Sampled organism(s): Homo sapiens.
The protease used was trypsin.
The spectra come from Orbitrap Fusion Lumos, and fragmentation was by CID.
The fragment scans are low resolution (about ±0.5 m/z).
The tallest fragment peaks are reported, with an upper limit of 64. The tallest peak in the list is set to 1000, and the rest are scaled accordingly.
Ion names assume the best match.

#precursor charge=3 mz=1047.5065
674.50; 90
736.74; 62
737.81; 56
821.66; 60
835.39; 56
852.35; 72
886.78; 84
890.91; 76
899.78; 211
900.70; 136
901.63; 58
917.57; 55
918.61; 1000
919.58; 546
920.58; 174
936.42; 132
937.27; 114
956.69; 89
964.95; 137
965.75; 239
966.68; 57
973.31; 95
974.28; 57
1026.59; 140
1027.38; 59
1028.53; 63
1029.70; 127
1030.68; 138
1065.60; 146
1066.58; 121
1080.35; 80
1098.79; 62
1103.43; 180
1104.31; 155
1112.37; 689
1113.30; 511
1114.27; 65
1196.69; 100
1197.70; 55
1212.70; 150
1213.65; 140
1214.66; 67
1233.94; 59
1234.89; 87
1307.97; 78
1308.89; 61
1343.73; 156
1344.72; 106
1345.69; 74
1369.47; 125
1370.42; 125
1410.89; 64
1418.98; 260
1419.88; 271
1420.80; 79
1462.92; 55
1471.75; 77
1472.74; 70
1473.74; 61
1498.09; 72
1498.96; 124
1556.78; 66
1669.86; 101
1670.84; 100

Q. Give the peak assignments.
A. 674.50 y7, 821.66 y8, 918.61 y9, 1065.60 y10, 1212.70 y11, 1343.73 y12, 1471.75 y13, 736.74 y13++, 1307.97 y23++, 1556.78 b13, 1669.86 b14, 835.39 b14++, 899.78 b15++, 964.95 b16++, 1112.37 b18++, 1369.47 b23++, 1418.98 b24++, 1498.09 b26++, 1029.70 b17-H2O++, 919.58 y9 13C, 1066.58 y10 13C, 1213.65 y11 13C, 1344.72 y12 13C, 1472.74 y13 13C, 1670.84 b14 13C

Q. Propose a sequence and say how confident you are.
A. {"IYHLPQEFGDQDLLQMFM(+15.99)PFGNVVSAK": "near certain, 98%"}

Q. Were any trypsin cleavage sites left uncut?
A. No.

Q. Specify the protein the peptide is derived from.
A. CUGBP Elav-like family member 1 (CELF1, Q92879), residues 405 to 431.

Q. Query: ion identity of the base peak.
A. The annotation at m/z 918.61 is y9, which stands for the last 9 residues (PFGNVVSAK), charge 1+.